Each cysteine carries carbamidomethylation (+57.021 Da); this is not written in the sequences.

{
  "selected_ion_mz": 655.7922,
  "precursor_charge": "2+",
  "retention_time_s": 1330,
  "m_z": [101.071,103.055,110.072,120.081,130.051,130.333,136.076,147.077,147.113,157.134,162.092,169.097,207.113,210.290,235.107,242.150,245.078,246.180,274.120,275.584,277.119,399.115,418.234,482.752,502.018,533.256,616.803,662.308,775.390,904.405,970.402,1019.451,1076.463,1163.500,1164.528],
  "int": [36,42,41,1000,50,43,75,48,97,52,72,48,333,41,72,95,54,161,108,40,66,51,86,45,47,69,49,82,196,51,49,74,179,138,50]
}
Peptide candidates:
  FSGN(deam)EIEDGDVK | 95%
Modified residues: deamidation on N4; Chemical formula: C55H83N13O24; Theoretical neutral mass: 1309.5674 Da; Share of listed intensity explained: 71%; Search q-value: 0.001; Order taken from the database: N4-E5, G9-D10
Matched peaks:
120.081	F immonium
147.113	y1
207.113	a2
235.107	b2
245.078	int(N(deam)E)
246.180	y2
274.120	b3-18
418.234	y4
533.256	y5
662.308	y6
775.390	y7
1019.451	y9
1076.463	y10
1163.500	y11

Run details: The protease here was trypsin. MS2 spectra: HCD, acquired on Q Exactive HF.